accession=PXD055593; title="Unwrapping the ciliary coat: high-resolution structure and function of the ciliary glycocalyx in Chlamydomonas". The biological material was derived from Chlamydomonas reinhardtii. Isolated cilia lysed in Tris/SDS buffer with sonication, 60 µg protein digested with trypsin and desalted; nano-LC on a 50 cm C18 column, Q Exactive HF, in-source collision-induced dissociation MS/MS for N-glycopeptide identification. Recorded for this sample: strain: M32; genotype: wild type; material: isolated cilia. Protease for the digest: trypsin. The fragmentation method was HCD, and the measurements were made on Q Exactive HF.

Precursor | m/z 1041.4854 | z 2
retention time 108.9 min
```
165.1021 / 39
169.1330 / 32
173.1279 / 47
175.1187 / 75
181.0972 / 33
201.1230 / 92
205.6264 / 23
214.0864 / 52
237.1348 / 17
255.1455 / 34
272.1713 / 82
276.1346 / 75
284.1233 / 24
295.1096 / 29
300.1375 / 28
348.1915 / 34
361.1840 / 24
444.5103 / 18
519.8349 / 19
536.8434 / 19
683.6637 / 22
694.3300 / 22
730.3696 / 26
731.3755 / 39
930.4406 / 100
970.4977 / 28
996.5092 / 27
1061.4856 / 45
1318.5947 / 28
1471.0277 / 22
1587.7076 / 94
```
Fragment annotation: 930.4406: y9; 1587.7076: y15; 201.1230: b2; 175.1187: y1; 173.1279: a2; 1061.4856: y10; 348.1915: b3; 295.1096: internal FM[Oxidation]; 1318.5947: y12; 361.1840: y3
Rank 1: TVFM[Oxidation]PTAEQMPVC[Carbamidomethyl]AAAGER [probable]
Mods: oxidation on M4 and carbamidomethylation on C13
Formula: C87H140N24O29S3
Calculated mass: 2080.9380 Da
Error: +8.8 ppm
Species: Chlamydomonas reinhardtii
Neutral mass: 2080.956 Da